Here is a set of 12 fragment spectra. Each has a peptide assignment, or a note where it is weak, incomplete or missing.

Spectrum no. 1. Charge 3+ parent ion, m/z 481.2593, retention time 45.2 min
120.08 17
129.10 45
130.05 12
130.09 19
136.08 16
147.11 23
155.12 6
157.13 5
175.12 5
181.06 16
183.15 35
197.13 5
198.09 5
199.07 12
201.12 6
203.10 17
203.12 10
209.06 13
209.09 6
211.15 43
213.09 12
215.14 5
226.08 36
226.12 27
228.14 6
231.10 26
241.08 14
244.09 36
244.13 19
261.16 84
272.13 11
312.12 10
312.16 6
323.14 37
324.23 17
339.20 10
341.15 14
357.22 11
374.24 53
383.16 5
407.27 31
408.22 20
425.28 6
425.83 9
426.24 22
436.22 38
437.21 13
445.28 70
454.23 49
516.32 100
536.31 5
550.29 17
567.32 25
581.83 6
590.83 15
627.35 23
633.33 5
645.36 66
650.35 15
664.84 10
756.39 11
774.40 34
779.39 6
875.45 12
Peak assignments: y1 (147.11); y2 (261.16); y3 (374.24); y4 (445.28); y5 (516.32); y6 (645.36); y7 (774.40); y8 (875.45); b2 (244.09); b3 (341.15); b4 (454.23); b5 (567.32); y1-H2O (129.10); y1-NH3 (130.09); y2-NH3 (244.13); y3-NH3 (357.22); y6-H2O (627.35); y7-H2O (756.39); y11-H2O++ (590.83); b2-H2O (226.08); b3-H2O (323.14); b4-H2O (436.22); b5-NH3 (550.29); b6-H2O (650.35); b7-H2O (779.39); a4 (426.24); internal-PL-CO (183.15); internal-LT-H2O (197.13); internal-TE-CO (203.10); internal-PL (211.15); internal-TE-H2O (213.09); internal-LT (215.14); internal-LN (228.14); internal-TE (231.10); internal-EAA (272.13); internal-PLL (324.23); internal-PLLT (425.28)
Candidate peptides:
1. ENPLLTEEAALNK: secure
Molecular formula: C62H104N16O23 | Calculated mass: 1440.7460 Da | Stretches of unproven order: E1-N2

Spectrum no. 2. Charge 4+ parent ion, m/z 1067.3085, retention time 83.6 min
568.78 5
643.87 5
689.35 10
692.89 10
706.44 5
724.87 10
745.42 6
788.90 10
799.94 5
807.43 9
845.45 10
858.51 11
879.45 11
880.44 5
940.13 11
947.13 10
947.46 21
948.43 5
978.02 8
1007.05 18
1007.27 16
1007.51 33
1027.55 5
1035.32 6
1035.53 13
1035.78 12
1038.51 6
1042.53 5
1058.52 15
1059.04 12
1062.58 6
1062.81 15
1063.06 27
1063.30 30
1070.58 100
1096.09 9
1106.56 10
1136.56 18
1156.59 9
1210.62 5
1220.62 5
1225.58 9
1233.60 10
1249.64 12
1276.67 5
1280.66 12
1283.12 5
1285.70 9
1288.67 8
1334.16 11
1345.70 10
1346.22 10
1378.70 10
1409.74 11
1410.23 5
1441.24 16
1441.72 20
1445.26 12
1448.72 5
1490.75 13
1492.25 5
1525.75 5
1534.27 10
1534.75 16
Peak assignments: y7 (745.42); y8 (858.51); y10 (1070.58); y12 (1285.70); y13++ (692.89); y15++ (799.94); y18++ (978.02); y19++ (1027.55); y20++ (1096.09); y23++ (1288.67); b7 (879.45); b8 (1007.51); b9 (1136.56); b9++ (568.78); b10 (1249.64); b11++ (689.35); b12 (1448.72); b12++ (724.87); b13++ (788.90); b14++ (845.45); b18++ (1106.56); b21++ (1276.67); b22++ (1334.16); b24++ (1441.24); b25++ (1490.75); b26++ (1534.27); b26-NH3++ (1525.75); precursor-NH3++++ (1062.81); precursor-NH3++++ 13C (1063.06); precursor-NH3++++ 13C2 (1063.30)
Candidate peptides:
1. KLHEEEIQELQAQIQEQHVQIDVDVSKPDLTAALRDV selected as M+1: probable
Molecular formula: C184H302N52O64 | Calculated mass: 4264.1975 Da | Stretches of unproven order: K1-I7, Q15-Q17, Q20-I21, V23-D24, P28-D29, T31-V37

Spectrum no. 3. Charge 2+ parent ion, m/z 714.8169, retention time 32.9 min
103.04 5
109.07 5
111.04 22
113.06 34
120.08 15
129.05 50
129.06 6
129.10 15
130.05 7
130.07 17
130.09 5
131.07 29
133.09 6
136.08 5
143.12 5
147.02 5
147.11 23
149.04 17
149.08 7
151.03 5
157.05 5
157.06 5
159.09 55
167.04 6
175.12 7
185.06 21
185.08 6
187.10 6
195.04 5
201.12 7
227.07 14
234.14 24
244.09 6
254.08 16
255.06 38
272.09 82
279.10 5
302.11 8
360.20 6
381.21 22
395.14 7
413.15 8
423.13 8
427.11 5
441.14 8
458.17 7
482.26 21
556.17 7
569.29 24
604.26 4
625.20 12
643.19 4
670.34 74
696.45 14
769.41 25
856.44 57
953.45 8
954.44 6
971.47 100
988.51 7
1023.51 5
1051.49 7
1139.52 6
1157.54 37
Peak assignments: y1 (147.11); y2 (234.14); y3 (381.21); y4 (482.26); y5 (569.29); y6 (670.34); y7 (769.41); y8 (856.44); y9 (971.47); y10 (1157.54); b2 (272.09); b3 (458.17); y1-H2O (129.10); y1-NH3 (130.09); y9-H2O (953.45); y9-NH3 (954.44); b2-H2O (254.08); b2-NH3 (255.06); b3-NH3 (441.14); b4-NH3 (556.17); a1 (130.05); a2 (244.09); internal-VT (201.12); internal-WD (302.11); immonium F (120.08); immonium W (159.09)
Candidate peptides:
1. [Acetyl]-DNWDSVTSTFSK: secure
Molecular formula: C62H89N15O24 | Calculated mass: 1427.6205 Da | Stretches of unproven order: D1-N2

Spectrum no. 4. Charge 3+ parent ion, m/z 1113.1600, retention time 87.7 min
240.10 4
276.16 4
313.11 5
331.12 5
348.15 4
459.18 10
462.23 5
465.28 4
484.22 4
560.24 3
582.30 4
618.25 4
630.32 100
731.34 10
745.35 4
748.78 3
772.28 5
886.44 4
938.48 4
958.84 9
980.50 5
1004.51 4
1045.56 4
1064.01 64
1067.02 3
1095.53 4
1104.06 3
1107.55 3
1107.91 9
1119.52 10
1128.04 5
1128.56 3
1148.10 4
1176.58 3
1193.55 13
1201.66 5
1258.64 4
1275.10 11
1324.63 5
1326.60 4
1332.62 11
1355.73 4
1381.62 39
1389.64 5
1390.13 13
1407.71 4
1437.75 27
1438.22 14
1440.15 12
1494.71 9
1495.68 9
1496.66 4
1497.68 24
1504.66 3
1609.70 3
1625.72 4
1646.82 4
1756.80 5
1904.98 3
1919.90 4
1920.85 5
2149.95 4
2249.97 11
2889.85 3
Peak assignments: y2 (276.16); y3 (462.23); y5 (630.32); y6 (745.35); y11 (1355.73); y14++ (886.44); y17++ (1064.01); y18++ (1128.04); y19++ (1193.55); y20++ (1275.10); y21++ (1332.62); y22++ (1389.64); y23++ (1440.15); b3 (331.12); b4 (459.18); b5 (560.24); y18-NH3++ (1119.52); y24-NH3++ (1495.68); b3-H2O (313.11); b7-NH3 (772.28); internal-PAWE (484.22); y22++ 13C (1390.13)
Candidate peptides:
1. DSQQTNDYMQPEEDWDRDLLLDPAWEK: secure
Molecular formula: C144H209N37O53S | Calculated mass: 3336.4517 Da | Stretches of unproven order: D1-Q3, P11-E13, D14-D16, R17-L21, P23-A24, E26-K27

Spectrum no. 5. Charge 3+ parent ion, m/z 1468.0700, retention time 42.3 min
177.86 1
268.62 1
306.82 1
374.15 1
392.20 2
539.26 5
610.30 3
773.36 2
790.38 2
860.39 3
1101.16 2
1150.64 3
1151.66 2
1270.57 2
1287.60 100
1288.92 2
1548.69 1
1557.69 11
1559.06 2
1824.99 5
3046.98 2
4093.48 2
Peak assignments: y3 (392.20); y4 (539.26); y5 (610.30); y6 (773.36); y7 (860.39); y11 (1287.60); y11-NH3 (1270.57)
Candidate peptides:
1. [Acetyl]-EIERMVLDAEKYKAEDEVQREKIAAKNALESYAFNMK: uncertain

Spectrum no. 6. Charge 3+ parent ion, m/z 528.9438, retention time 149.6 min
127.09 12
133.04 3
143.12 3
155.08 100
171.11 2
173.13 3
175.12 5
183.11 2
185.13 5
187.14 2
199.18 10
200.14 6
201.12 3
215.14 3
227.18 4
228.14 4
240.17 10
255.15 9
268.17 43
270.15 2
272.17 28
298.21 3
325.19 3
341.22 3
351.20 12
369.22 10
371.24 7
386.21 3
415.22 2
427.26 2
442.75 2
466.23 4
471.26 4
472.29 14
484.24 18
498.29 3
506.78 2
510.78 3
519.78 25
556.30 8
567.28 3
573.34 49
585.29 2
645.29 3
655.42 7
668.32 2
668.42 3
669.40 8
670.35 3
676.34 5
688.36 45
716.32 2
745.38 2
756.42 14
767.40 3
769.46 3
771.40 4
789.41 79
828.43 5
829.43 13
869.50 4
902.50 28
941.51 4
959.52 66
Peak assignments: y1 (175.12); y2 (272.17); y3 (371.24); y4 (472.29); y5 (573.34); y6 (688.36); y7 (789.41); y8 (902.50); y9 (959.52); y2-NH3 (255.15); y4-NH3++ (228.14); y6-H2O (670.35); y7-H2O (771.40); y7-H2O++ (386.21); y8-H2O++ (442.75); y9-H2O (941.51); y9-H2O++ (471.26); y10-H2O++ (519.78); internal-PG-CO (127.09); internal-GL-CO (143.12); internal-PG (155.08); internal-GL (171.11); internal-TV-CO (173.13); internal-TV-H2O (183.11); internal-LT-CO (187.14); internal-TV (201.12); internal-LT (215.14); internal-IPG (268.17); internal-PGLT (369.22); internal-PGLTD (484.24); internal-PGLTDT (585.29)
Candidate peptides:
1. [Carbamyl]-EKDIPGLTDTTVPR: probable
Molecular formula: C67H113N19O25 | Calculated mass: 1583.8155 Da | Stretches of unproven order: E1-P5

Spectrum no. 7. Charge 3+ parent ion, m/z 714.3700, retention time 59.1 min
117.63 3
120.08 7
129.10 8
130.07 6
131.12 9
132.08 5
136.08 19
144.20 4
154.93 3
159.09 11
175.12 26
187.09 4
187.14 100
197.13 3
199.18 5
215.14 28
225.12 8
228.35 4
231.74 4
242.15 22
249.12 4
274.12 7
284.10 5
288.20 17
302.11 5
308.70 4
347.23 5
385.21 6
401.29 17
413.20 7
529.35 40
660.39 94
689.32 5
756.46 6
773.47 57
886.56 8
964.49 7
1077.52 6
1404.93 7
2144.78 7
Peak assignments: y1 (175.12); y2 (288.20); y3 (401.29); y4 (529.35); y5 (660.39); y6 (773.47); y7 (886.56); b2 (215.14); a2 (187.14); internal-QL (242.15); immonium Y (136.08)
Candidate peptides:
1. TLNEDSYKDSTLIMQLLR selected as M+1: probable
Molecular formula: C92H154N24O32S | Calculated mass: 2139.0882 Da | Stretches of unproven order: T1-L2, N3-T11

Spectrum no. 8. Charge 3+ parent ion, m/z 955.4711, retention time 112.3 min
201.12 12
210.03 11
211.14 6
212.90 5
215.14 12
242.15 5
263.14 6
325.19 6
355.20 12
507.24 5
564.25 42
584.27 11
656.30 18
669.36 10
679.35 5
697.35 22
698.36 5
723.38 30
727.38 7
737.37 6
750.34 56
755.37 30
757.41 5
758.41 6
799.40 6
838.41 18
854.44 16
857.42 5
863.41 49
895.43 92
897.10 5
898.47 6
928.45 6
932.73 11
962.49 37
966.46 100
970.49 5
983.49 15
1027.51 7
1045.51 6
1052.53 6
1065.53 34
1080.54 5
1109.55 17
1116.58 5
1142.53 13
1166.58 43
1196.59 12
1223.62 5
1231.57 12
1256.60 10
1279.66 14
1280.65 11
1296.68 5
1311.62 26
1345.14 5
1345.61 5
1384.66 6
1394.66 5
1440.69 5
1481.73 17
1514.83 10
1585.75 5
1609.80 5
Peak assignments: y4 (507.24); y5 (564.25); y6 (750.34); y7 (863.41); y8 (962.49); y9 (1109.55); y10 (1196.59); y11 (1311.62); y11++ (656.30); y13 (1481.73); y14 (1609.80); b7 (584.27); b8 (697.35); b12 (1142.53); b15 (1440.69); b8-H2O (679.35); a8 (669.36); internal-GGPL (325.19)
Candidate peptides:
1. GDSGGPLIC[Carbamidomethyl]DGIIQGIDSFVIWGC[Carbamidomethyl]ATR: probable
Molecular formula: C124H194N34O40S2 | Calculated mass: 2863.3633 Da | Stretches of unproven order: G1-L7, C9-I12, C24-R27

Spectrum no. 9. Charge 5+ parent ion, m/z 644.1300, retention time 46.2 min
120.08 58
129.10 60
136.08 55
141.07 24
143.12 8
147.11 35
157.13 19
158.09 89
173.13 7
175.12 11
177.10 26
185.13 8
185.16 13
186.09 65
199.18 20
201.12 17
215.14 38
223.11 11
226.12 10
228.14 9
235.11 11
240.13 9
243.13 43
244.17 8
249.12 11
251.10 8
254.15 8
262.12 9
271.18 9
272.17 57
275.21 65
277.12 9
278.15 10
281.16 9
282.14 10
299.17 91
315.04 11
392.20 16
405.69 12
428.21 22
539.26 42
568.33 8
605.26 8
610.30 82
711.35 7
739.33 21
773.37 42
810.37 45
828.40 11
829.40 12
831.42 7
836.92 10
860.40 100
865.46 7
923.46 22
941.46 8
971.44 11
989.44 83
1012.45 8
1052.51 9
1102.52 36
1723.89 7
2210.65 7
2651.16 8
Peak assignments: y1 (147.11); y2 (278.15); y3 (392.20); y4 (539.26); y5 (610.30); y6 (773.37); y7 (860.40); y8 (989.44); y9 (1102.52); y1-H2O (129.10); y8-H2O (971.44); a1 (143.12); internal-AAK (271.18); internal-NAL (299.17); internal-NALE (428.21); immonium F (120.08); immonium Y (136.08)
Candidate peptides:
1. [Acetyl]-KYKAEDEVQREKIAAKNALESYAFNMK: probable
Molecular formula: C142H226N38O45S | Calculated mass: 3215.6285 Da | Stretches of unproven order: K1-A18

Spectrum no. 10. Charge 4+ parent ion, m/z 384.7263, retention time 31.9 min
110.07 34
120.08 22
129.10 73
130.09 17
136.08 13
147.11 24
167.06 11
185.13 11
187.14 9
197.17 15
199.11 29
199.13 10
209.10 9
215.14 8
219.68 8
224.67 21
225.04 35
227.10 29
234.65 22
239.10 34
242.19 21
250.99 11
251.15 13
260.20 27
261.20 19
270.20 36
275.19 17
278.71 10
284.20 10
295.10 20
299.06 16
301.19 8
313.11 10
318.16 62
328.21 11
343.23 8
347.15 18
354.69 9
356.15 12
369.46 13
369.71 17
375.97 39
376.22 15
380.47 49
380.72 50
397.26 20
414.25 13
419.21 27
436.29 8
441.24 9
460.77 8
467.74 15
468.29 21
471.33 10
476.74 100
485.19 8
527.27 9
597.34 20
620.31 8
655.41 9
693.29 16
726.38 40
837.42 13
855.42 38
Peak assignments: y1 (147.11); y2 (260.20); y3 (397.26); y3++ (199.13); y4 (468.29); y4++ (234.65); y5 (597.34); y6 (726.38); y7 (855.42); y8++ (476.74); y8+++ (318.16); y9++ (527.27); b2 (242.19); y1-H2O (129.10); y1-NH3 (130.09); y6-H2O++ (354.69); y7-H2O (837.42); y7-H2O++ (419.21); y8-H2O++ (467.74); b5-NH3++ (284.20); precursor-NH3++++ (380.47); internal-LT-CO (187.14); internal-TP (199.11); internal-AH (209.10); internal-LT (215.14); internal-PE (227.10); internal-HL (251.15); internal-KLT (343.23); internal-PEE (356.15); internal-LTPE (441.24); internal-PEEE (485.19); internal-PEEEAH (693.29); immonium H (110.07); precursor-NH3++++ 13C (380.72)
Candidate peptides:
1. KIKLTPEEEAHLK: secure
Molecular formula: C69H118N18O21 | Calculated mass: 1534.8719 Da | Stretches of unproven order: K1-I2, K3-L4

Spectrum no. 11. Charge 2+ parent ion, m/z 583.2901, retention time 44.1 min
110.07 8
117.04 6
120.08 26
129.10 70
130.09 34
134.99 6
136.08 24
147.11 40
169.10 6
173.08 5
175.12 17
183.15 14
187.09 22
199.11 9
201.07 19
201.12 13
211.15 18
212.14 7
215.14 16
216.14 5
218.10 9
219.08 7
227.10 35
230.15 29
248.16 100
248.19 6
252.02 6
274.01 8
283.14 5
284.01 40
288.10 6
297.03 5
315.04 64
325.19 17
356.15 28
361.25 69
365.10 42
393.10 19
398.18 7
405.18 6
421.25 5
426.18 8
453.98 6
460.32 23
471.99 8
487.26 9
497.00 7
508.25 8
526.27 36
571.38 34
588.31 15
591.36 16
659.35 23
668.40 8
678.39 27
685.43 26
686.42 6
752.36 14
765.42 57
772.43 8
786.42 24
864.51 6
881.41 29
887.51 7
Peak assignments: y1 (147.11); y2 (248.16); y3 (361.25); y4 (460.32); y5 (591.36); y6 (678.39); y7 (765.42); y1-H2O (129.10); y1-NH3 (130.09); y2-H2O (230.15); internal-VSSM (405.18)
Candidate peptides:
1. [Carbamyl]-EEVSSMVLTK: probable
Molecular formula: C48H84N12O19S | Calculated mass: 1164.5696 Da | Stretches of unproven order: E1-V3

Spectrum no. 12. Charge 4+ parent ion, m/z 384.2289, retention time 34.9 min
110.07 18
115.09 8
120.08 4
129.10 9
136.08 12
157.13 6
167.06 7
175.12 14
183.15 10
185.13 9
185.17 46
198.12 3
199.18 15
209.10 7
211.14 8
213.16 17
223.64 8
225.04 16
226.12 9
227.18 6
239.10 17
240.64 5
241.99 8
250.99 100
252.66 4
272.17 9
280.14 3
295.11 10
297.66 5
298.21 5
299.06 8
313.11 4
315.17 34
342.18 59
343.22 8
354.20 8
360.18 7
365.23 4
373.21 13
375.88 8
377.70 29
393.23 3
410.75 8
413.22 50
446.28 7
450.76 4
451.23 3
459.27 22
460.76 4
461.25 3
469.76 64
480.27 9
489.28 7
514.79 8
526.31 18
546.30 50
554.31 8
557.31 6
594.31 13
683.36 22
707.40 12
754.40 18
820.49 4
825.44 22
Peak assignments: y1 (175.12); y4 (489.28); y5 (546.30); y6 (683.36); y6++ (342.18); y7 (754.40); y7++ (377.70); y8 (825.44); y8++ (413.22); y9++ (469.76); y10++ (526.31); y9-H2O++ (460.76); y9-NH3++ (461.25); internal-AAH (280.14); internal-LIA (298.21); internal-IAAH (393.23); immonium H (110.07)
Candidate peptides:
1. [Acetyl]-GKRVLIAAHGNSLR: probable
Molecular formula: C66H116N24O18 | Calculated mass: 1532.8899 Da | Stretches of unproven order: G1-V4, N11-L13

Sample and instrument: The biological source of the sample is Homo sapiens. These are HCD spectra.